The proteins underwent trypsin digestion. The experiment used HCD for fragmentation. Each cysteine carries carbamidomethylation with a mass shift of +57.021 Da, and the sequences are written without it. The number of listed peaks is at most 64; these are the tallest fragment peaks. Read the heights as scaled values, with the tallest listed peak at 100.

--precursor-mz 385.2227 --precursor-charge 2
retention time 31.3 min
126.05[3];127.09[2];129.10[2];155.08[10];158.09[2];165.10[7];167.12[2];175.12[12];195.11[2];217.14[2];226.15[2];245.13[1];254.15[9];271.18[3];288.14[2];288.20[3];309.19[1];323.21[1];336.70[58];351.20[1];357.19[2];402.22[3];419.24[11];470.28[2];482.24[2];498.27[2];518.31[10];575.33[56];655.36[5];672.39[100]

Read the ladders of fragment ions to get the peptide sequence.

Precursor m/z 385.2227, charge 2+, neutral mass 768.431 Da.

y ladder, read from the C-terminal end, beginning with water plus a proton (19.018):
y1 175.12: +156.10 = R
y2 288.20: +113.08 = L/I
y3 419.24: +131.04 = M
y4 518.31: +99.07 = V
y5 575.33: +57.02 = G
y6 672.39: +97.06 = P
MH+ exceeds the last y ion by 97.05, corresponding to P

b fragments, read from the N-terminus, starting with one proton (1.007):
b2 195.11: +194.10 = maybe P + P
b 351.20: +156.09 = possibly R, or G + V (order not shown)
b 482.24: +131.04 = M
Mass difference, last b ion to MH+ minus H2O: 269.19 = possibly L/I + R (order not shown)

Answer: the peptide is PPGVMIR, with calculated mass 768.432 Da. The masses do not tell L from I, so that choice is not read from the ladders.

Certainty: 0.99
Fragment matches:
672.39 y6+
336.70 y6++
575.33 y5+
175.12 y1+
419.24 y3+
155.08 int. PG
518.31 y4+
254.15 int. PGV
655.36 y6-NH3+
271.18 y2-NH3+
402.22 y3-NH3+
288.20 y2+
482.24 b5+
498.27 int. PGVMI
158.09 y1-NH3+
167.12 a2+
195.11 b2+
288.14 int. GVM
217.14 int. MI-CO
127.09 int. PG-CO
245.13 int. MI
323.21 a4+
351.20 b4+